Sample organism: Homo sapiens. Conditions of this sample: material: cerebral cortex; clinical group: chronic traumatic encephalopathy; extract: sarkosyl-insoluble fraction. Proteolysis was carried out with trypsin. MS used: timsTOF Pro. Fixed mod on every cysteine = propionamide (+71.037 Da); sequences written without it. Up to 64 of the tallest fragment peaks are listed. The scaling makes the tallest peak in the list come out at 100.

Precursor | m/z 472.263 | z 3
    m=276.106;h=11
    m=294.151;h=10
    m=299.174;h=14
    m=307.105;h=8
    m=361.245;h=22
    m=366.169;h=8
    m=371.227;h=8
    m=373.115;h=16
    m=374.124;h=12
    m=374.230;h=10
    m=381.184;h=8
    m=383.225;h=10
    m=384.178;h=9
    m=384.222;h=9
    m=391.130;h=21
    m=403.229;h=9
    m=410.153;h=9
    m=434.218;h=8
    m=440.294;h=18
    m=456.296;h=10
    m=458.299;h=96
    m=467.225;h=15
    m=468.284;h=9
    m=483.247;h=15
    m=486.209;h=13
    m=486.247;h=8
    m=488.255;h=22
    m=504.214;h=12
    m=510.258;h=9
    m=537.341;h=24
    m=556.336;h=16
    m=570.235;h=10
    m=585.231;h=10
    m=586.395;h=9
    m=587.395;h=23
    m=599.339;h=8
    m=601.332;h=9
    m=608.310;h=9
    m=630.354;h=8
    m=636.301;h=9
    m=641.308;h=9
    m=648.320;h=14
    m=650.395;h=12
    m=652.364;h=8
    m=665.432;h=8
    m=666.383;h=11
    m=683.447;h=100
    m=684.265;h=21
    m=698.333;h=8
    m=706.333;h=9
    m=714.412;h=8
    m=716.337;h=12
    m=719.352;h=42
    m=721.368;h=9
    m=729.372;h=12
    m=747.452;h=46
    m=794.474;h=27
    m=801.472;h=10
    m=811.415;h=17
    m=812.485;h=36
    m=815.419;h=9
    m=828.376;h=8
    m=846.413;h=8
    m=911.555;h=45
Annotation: 361.25 y3+ | 458.30 y4+ | 586.40 y5+ | 683.45 y6+ | 812.49 y7+ | 911.56 y8+ | 556.34 y10++ | 391.13 b3+ | 504.21 b4+ | 665.43 y6-H2O+ | 794.47 y7-H2O+ | 373.12 b3-H2O+ | 276.11 a2+ | 537.34 internal PKPTL
What it could be:
* CESIVEPKPTLK (very high, 99%)
PTMs: only the fixed ones | Chemical formula: C62H107N15O20S | Theoretical neutral mass: 1413.7538 Da | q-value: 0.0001 | From protein: P2X purinoceptor 7 (P2RX7, Q99572) | Protein positions: 388-399 | Protein's organism: Homo sapiens | Neutral mass: 1413.767 Da